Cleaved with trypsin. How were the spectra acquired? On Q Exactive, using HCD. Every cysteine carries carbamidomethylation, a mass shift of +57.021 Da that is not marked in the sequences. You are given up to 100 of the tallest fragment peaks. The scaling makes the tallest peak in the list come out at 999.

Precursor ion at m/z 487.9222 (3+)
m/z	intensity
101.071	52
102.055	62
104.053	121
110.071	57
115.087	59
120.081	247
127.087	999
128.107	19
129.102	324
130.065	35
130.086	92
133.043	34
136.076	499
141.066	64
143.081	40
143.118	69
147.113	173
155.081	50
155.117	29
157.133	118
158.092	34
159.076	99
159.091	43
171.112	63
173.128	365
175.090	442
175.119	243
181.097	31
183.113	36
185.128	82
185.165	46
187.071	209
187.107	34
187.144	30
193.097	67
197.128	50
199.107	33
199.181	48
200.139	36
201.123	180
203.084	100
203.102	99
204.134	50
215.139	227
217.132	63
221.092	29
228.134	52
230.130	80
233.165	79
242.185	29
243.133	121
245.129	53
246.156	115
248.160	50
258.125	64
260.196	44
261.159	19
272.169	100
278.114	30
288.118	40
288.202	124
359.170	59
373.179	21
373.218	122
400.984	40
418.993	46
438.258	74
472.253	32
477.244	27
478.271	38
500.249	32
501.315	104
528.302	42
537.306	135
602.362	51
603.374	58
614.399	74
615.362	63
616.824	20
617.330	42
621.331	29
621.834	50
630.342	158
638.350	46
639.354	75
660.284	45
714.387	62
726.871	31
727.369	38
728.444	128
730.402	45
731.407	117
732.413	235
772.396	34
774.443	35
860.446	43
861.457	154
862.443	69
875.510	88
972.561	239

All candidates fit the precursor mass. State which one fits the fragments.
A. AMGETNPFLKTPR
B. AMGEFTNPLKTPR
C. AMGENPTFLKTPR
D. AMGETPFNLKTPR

Select D (AMGETPFNLKTPR). Per candidate, the matched b and y ions number 9 for A, 8 for B, 8 for C and 12 for D.

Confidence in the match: high, 99%
Peaks accounted for: {"a2": 175.090, "imm F": 120.081, "y1": 175.119, "y8": 972.561, "y11 2+": 630.342, "y9 2+": 537.306, "y6": 728.444, "y3": 373.218, "imm M": 104.053, "y4": 501.315, "b2": 203.084, "y2": 272.169, "y7": 875.510, "y7 2+": 438.258, "y5": 614.399, "imm E": 102.055, "int PFN": 359.170, "y11-NH3 2+": 621.834, "y9-H2O 2+": 528.302, "int GET": 288.118, "y8-NH3 2+": 478.271, "y1-NH3": 158.092, "int PFNL": 472.253, "y11-H2O 2+": 621.331}